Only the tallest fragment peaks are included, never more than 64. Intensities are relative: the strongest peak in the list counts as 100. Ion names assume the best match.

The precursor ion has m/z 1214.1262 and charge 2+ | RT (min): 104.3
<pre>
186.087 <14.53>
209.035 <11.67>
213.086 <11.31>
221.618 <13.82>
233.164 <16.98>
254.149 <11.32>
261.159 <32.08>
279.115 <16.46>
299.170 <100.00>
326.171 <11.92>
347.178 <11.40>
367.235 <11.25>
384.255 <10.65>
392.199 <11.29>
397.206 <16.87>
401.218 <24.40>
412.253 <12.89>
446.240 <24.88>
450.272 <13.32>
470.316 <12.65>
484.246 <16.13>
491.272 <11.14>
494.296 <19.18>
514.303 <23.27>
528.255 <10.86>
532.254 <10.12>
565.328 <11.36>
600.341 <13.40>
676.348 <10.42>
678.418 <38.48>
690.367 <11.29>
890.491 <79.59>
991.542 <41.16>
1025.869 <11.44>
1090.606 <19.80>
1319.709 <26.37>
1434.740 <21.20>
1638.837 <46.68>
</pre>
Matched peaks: {"494.296": "y4", "565.328": "y5", "678.418": "y6", "890.491": "y8", "991.542": "y9", "1090.606": "y10", "1319.709": "y13", "1434.740": "y14", "1638.837": "y16", "299.170": "b3", "412.253": "b4", "690.367": "b6", "384.255": "a4", "186.087": "internal GQ", "213.086": "internal PD", "233.164": "internal LF-CO", "261.159": "internal LF", "279.115": "internal FM", "326.171": "internal PDL", "392.199": "internal LFM", "397.206": "internal PDLA", "446.240": "internal GQLF"}
Rank 1: IGQLFMVGFDGTAVTPDLASFIK [99%]
PTMs: none; Chemical formula: C113H175N25O32S; Mass error: -7.3 ppm; Backbone bonds with an ion: 12 of 22; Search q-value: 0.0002; From protein: Beta-N-acetylglucosaminidase (nagZ, A0A0K2G6R4); Position in protein: 8-30; Precursor neutral mass: 2426.238 Da; Residues the ladder does not order: I1-Q3, F5-M6, G8-F9, G11-A13, P16-D17, S20-K23

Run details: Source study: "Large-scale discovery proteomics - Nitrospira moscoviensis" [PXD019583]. The sample originates from Nitrospira moscoviensis. Sample details: run type: fraction series; strain: M-1; genome: NZ_CP011801.1; material: cells; medium: NOB mineral salts medium with nitrite; setting: membrane bioreactor, steady state; extract: soluble protein fraction, high pH reversed-phase fractionated; fraction: high pH fraction 2. Digestion of the proteins employed trypsin. These spectra were measured on Q Exactive.